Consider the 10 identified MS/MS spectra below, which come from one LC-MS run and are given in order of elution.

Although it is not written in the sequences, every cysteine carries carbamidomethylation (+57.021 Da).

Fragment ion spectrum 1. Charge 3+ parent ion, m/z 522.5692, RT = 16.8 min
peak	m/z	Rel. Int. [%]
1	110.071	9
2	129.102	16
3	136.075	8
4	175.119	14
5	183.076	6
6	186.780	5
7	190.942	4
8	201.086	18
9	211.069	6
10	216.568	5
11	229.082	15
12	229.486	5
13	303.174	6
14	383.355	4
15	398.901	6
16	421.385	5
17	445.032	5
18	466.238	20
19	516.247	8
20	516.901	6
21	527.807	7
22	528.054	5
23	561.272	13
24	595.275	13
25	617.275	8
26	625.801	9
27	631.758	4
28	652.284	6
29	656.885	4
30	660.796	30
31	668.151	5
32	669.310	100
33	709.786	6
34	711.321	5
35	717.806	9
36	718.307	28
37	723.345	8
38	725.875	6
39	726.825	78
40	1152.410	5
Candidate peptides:
1. [Acetyl]-ADSERQNQEYQR, 0.99
PTMs: acetylation on the N-terminus
Monoisotopic mass: 1564.6866 Da
Fragment ions: 669.310 -> y10²⁺ | 726.825 -> y11²⁺ | 660.796 -> y10-NH3²⁺ | 718.307 -> y11-NH3²⁺ | 466.238 -> y3 | 201.086 -> a2 | 229.082 -> b2 | 175.119 -> y1 | 595.275 -> y4 | 561.272 -> y8²⁺ | 625.801 -> y9²⁺ | 723.345 -> y5 | 136.075 -> imm. Y | 617.275 -> y9-NH3²⁺ | 303.174 -> y2 | 211.069 -> b2-H2O | 516.901 -> precursor-NH3³⁺

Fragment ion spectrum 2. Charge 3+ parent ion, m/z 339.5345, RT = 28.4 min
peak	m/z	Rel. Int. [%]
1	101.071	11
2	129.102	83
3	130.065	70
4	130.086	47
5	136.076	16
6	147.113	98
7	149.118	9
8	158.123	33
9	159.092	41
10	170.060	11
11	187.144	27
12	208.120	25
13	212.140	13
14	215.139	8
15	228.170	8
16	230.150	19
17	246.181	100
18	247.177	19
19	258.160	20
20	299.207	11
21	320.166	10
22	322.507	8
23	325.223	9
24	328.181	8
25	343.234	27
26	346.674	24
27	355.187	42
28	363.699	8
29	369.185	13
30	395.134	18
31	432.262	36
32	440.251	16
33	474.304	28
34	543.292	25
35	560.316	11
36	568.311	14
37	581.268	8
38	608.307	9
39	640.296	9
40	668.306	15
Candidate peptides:
1. KTINQWVK, 0.99
PTMs: none
Monoisotopic mass: 1015.5815 Da
Fragment ions: 246.181 -> y2 | 147.113 -> y1 | 129.102 -> y1-H2O | 130.086 -> y1-NH3 | 159.092 -> imm. W | 432.262 -> y3 | 187.144 -> int TI-CO | 343.234 -> b3 | 543.292 -> y4-NH3 | 208.120 -> y3-NH3²⁺ | 230.150 -> b2 | 440.251 -> b4-NH3 | 568.311 -> b5-NH3 | 212.140 -> b2-H2O | 560.316 -> y4 | 101.071 -> imm. Q | 325.223 -> b3-H2O | 228.170 -> y2-H2O | 215.139 -> int TI

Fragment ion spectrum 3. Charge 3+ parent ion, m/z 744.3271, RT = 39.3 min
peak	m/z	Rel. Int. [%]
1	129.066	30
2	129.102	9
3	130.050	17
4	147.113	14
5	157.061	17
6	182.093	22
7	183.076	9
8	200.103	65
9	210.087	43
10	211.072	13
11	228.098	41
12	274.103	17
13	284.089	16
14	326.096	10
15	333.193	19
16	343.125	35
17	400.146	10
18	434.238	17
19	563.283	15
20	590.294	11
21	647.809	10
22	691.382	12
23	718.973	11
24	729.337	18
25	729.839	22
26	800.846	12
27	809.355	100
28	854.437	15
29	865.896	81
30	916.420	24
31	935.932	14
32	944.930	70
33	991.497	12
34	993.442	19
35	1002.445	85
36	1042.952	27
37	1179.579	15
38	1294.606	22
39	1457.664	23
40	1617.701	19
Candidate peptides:
1. [Acetyl]-NADGTICYDSTHYKETWK, 0.99
PTMs: acetylation on the N-terminus
Monoisotopic mass: 2229.9637 Da
Fragment ions: 809.355 -> y12²⁺ | 1002.445 -> y16²⁺ | 865.896 -> y13²⁺ | 944.930 -> y15²⁺ | 200.103 -> a2 | 210.087 -> b2-H2O | 228.098 -> b2 | 343.125 -> b3 | 129.066 -> a1 | 916.420 -> y14²⁺ | 1457.664 -> y11 | 1294.606 -> y10 | 729.839 -> y11²⁺+i | 1617.701 -> y12 | 993.442 -> y16-H2O²⁺ | 333.193 -> y2 | 729.337 -> y11²⁺ | 434.238 -> y3 | 274.103 -> int DGT | 157.061 -> b1 | 563.283 -> y4 | 854.437 -> y6 | 1179.579 -> y9 | 147.113 -> y1 | 935.932 -> y15-H2O²⁺ | 211.072 -> b2-NH3 | 991.497 -> y7 | 691.382 -> y5 | 800.846 -> y12-NH3²⁺ | 590.294 -> y9²⁺ | 647.809 -> y10²⁺ | 400.146 -> b4 | 326.096 -> b3-NH3 | 129.102 -> y1-H2O

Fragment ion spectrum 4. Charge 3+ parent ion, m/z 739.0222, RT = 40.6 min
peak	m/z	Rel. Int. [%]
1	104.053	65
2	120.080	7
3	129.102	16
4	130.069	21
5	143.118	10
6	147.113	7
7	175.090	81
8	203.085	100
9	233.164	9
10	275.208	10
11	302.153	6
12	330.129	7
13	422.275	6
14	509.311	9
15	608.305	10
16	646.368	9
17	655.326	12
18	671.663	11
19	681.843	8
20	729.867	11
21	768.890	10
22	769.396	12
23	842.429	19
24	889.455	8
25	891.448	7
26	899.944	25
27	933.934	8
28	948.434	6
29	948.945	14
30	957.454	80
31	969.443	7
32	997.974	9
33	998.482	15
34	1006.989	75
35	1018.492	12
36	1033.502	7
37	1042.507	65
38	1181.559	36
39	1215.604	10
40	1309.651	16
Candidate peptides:
1. MAVDDFNLKYENEHSFKK, 0.99
PTMs: none
Monoisotopic mass: 2214.0416 Da
Fragment ions: 203.085 -> b2 | 175.090 -> a2 | 957.454 -> y15²⁺ | 1006.989 -> y16²⁺ | 104.053 -> imm. M | 1042.507 -> y17²⁺ | 1181.559 -> y9 | 899.944 -> y14²⁺ | 842.429 -> y13²⁺ | 129.102 -> y1-H2O | 1309.651 -> y10 | 998.482 -> y16-NH3²⁺ | 948.945 -> y15-NH3²⁺ | 655.326 -> y10²⁺ | 1018.492 -> y8 | 769.396 -> y12²⁺+i | 671.663 -> y16³⁺ | 275.208 -> y2 | 768.890 -> y12²⁺ | 509.311 -> y4 | 997.974 -> y16-H2O²⁺ | 646.368 -> y5 | 889.455 -> y7 | 330.129 -> int VDD | 147.113 -> y1 | 120.080 -> imm. F | 1033.502 -> y17-H2O²⁺ | 302.153 -> b3 | 422.275 -> y3

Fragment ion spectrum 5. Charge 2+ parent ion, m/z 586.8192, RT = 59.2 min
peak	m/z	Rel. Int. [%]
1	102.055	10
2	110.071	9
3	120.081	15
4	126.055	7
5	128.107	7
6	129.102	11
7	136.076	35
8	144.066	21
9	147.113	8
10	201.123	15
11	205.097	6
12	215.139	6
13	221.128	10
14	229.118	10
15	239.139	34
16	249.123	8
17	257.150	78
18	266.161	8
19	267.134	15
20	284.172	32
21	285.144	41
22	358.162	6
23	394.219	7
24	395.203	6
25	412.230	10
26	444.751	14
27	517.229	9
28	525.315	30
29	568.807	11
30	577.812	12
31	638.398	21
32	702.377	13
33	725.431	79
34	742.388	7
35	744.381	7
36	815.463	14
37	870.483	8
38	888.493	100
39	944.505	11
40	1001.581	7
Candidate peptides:
1. [Acetyl]-ELYSILQHK, 0.99
PTMs: acetylation on the N-terminus
Monoisotopic mass: 1171.6237 Da
Fragment ions: 888.493 -> y7 | 725.431 -> y6 | 257.150 -> a2 | 285.144 -> b2 | 136.076 -> imm. Y | 284.172 -> y2 | 525.315 -> y4 | 638.398 -> y5 | 144.066 -> a1 | 201.123 -> int SI | 267.134 -> b2-H2O | 444.751 -> y7²⁺ | 577.812 -> precursor-H2O²⁺ | 129.102 -> y1-H2O | 102.055 -> imm. E | 412.230 -> y3 | 110.071 -> imm. H | 517.229 -> b4-H2O | 870.483 -> y7-H2O | 147.113 -> y1 | 266.161 -> y2-H2O | 1001.581 -> y8 | 394.219 -> y3-H2O | 395.203 -> y3-NH3

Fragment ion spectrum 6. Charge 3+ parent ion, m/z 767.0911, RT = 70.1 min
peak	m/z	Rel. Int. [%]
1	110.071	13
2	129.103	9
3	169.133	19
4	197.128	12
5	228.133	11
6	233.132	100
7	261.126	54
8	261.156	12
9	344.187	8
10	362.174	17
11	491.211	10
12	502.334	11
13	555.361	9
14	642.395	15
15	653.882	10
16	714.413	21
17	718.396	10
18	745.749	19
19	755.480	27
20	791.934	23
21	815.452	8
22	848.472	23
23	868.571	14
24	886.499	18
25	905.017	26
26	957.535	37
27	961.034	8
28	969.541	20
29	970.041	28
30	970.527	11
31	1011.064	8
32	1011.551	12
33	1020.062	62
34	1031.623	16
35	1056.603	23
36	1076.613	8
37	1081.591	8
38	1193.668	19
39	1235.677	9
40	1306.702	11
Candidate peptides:
1. M[Oxidation]LTELLFELHVAATPDKLNK, 0.90
PTMs: oxidation on M1
Monoisotopic mass: 2298.2294 Da
Fragment ions: 233.132 -> a2 | 1020.062 -> b18²⁺ | 261.126 -> b2 | 957.535 -> y9 | 970.041 -> y17²⁺+i | 905.017 -> y16²⁺ | 1056.603 -> y10 | 848.472 -> y15²⁺ | 791.934 -> y14²⁺ | 714.413 -> y6 | 969.541 -> y17²⁺ | 1193.668 -> y11 | 745.749 -> precursor-CH4SO³⁺ | 886.499 -> y8 | 362.174 -> b3 | 110.071 -> imm. H | 197.128 -> b2-CH4SO | 261.156 -> y2 | 228.133 -> int LN | 502.334 -> y4 | 653.882 -> y12²⁺ | 718.396 -> y13²⁺ | 491.211 -> b4 | 129.103 -> y1-H2O | 1076.613 -> y19²⁺ | 961.034 -> y17-NH3²⁺ | 1011.064 -> y18-H2O²⁺ | 815.452 -> y7

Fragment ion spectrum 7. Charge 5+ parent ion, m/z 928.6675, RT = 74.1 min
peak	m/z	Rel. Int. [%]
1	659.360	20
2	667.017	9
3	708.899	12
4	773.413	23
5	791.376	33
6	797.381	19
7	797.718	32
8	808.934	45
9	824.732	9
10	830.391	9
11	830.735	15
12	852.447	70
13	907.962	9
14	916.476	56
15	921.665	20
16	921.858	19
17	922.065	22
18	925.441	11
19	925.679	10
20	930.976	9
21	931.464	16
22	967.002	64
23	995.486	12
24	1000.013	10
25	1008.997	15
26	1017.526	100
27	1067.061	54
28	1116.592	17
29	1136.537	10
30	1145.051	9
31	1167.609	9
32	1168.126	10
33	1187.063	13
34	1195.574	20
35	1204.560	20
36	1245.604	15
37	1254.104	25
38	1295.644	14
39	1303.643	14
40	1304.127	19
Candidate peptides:
1. [Acetyl]-KNREELDKYWSQQIEESTTVVTTQSAEVGAAETTLTELRR, 0.90
PTMs: acetylation on the N-terminus
Monoisotopic mass: 4638.3049 Da
Fragment ions: 1017.526 -> y19²⁺ | 852.447 -> y16²⁺ | 967.002 -> y18²⁺ | 916.476 -> y17²⁺ | 1067.061 -> y20²⁺ | 808.934 -> y15²⁺ | 1254.104 -> b20²⁺ | 773.413 -> y14²⁺ | 1204.560 -> b19²⁺ | 659.360 -> y12²⁺ | 1116.592 -> y21²⁺ | 1245.604 -> b20-NH3²⁺ | 1303.643 -> b21²⁺ | 995.486 -> b15²⁺ | 708.899 -> y13²⁺ | 907.962 -> y17-NH3²⁺ | 930.976 -> b14²⁺ | 1145.051 -> b18-H2O²⁺

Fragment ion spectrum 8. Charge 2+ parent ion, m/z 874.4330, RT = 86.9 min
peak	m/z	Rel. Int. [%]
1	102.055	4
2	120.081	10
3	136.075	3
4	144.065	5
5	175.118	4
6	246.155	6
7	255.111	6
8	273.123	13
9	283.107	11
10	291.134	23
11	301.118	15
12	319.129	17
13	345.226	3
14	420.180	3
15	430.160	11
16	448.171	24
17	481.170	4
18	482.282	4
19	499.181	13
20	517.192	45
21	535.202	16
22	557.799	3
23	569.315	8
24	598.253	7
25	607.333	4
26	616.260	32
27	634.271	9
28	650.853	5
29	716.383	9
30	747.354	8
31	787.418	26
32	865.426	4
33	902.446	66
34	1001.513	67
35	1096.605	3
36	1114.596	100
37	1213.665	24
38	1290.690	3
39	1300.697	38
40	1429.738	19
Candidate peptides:
1. [Acetyl]-EFESVLVDAFSHVAR, 0.99
PTMs: acetylation on the N-terminus
Monoisotopic mass: 1746.8577 Da
Fragment ions: 1114.596 -> y10 | 1001.513 -> y9 | 902.446 -> y8 | 517.192 -> b4-H2O | 1300.697 -> y12 | 616.260 -> b5-H2O | 787.418 -> y7 | 1213.665 -> y11 | 448.171 -> b3 | 291.134 -> a2 | 1429.738 -> y13 | 319.129 -> b2 | 535.202 -> b4 | 301.118 -> b2-H2O | 430.160 -> b3-H2O | 120.081 -> imm. F | 716.383 -> y6 | 634.271 -> b5 | 747.354 -> b6 | 569.315 -> y5 | 246.155 -> y2 | 144.065 -> a1 | 650.853 -> y12²⁺ | 865.426 -> precursor-H2O²⁺ | 482.282 -> y4 | 102.055 -> imm. E | 175.118 -> y1 | 607.333 -> y11²⁺ | 345.226 -> y3 | 420.180 -> a3 | 557.799 -> y10²⁺

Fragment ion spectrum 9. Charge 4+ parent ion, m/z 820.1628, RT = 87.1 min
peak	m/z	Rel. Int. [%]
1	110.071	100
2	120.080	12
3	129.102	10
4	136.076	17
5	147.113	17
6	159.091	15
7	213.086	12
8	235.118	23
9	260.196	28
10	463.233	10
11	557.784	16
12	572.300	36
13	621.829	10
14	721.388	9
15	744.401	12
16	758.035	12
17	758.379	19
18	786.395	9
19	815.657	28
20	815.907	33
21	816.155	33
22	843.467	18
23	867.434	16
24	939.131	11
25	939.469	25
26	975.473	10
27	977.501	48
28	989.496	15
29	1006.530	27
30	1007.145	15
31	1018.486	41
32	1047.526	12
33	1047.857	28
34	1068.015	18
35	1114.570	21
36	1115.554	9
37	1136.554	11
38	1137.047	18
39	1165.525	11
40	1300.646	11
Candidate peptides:
1. HPDLPLAVYHVSGEFAMLWHGAQAGAFDLK, 0.99
PTMs: none
Monoisotopic mass: 3276.6179 Da
Fragment ions: 110.071 -> imm. H | 977.501 -> y10 | 1018.486 -> y19²⁺ | 572.300 -> b10²⁺ | 815.907 -> precursor-NH3⁴⁺ | 816.155 -> precursor-NH3⁴⁺+i | 260.196 -> y2 | 815.657 -> precursor-H2O⁴⁺ | 1047.857 -> y29³⁺+i | 1006.530 -> b9 | 939.469 -> y26³⁺+i | 235.118 -> b2 | 1114.570 -> y11 | 758.379 -> b14²⁺ | 1068.015 -> y20²⁺ | 1137.047 -> y21²⁺+i | 843.467 -> b8 | 136.076 -> imm. Y | 147.113 -> y1 | 557.784 -> y11²⁺ | 867.434 -> b16²⁺ | 989.496 -> b18²⁺ | 159.091 -> imm. W | 213.086 -> int PD | 120.080 -> imm. F | 1047.526 -> y29³⁺ | 758.035 -> y21³⁺ | 744.401 -> b7 | 1300.646 -> y12 | 939.131 -> y26³⁺ | 1136.554 -> y21²⁺ | 129.102 -> y1-H2O | 621.829 -> b11²⁺ | 463.233 -> b4 | 721.388 -> y7

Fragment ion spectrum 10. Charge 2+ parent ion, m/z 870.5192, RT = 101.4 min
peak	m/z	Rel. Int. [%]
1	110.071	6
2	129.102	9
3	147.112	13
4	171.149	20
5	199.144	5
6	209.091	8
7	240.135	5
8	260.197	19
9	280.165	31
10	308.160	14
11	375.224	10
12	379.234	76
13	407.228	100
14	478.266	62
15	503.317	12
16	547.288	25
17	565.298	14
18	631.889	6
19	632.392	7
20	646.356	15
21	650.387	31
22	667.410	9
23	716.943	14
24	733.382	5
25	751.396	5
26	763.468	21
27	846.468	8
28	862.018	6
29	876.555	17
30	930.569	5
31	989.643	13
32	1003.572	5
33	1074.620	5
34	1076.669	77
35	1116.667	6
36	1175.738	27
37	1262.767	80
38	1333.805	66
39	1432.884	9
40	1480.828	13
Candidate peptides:
1. [Gln->pyro-Glu]-QPVVASVSLLIFKDLK, 0.99
PTMs: cyclisation to pyroglutamate on the N-terminus
Monoisotopic mass: 1739.0233 Da
Fragment ions: 407.228 -> b4 | 1262.767 -> y11 | 1076.669 -> y9 | 379.234 -> a4 | 1333.805 -> y12 | 478.266 -> b5 | 280.165 -> a3 | 650.387 -> y5 | 1175.738 -> y10 | 547.288 -> b6-H2O | 763.468 -> y6 | 171.149 -> int VV-CO | 260.197 -> y2 | 876.555 -> y7 | 646.356 -> b7-H2O | 308.160 -> b3 | 565.298 -> b6 | 716.943 -> y13²⁺ | 147.112 -> y1 | 1480.828 -> b14 | 989.643 -> y8 | 503.317 -> y4 | 375.224 -> y3 | 1432.884 -> y13 | 667.410 -> y12²⁺ | 129.102 -> y1-H2O | 209.091 -> b2 | 846.468 -> b9-H2O | 632.392 -> y11²⁺+i | 631.889 -> y11²⁺ | 733.382 -> b8-H2O | 751.396 -> b8 | 199.144 -> int VV

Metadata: Taxonomy: Homo sapiens. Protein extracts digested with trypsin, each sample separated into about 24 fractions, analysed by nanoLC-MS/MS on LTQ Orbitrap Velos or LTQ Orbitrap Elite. The digesting enzyme was trypsin. Precursor fragmentation: HCD.